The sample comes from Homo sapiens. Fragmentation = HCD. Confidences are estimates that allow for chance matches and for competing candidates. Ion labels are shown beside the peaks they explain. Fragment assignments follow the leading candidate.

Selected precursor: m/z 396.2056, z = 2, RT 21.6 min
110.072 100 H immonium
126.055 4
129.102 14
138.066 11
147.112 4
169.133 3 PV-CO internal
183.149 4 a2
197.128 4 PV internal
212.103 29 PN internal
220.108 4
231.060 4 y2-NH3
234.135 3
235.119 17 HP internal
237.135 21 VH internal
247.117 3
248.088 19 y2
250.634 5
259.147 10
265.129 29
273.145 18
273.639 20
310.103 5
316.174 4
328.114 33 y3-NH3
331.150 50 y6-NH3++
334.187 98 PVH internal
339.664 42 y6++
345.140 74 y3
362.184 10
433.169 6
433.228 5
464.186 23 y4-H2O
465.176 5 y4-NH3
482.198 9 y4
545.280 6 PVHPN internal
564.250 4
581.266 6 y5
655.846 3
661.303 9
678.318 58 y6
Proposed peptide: IPVHPND (0.99)
Modifications: none
Elemental formula: C35H54N10O11
Precursor mass error: -0.9 ppm
Share of listed intensity explained: 78%
Protein match: Fumarate hydratase, mitochondrial (FH, P07954)
Precursor neutral mass: 790.397 Da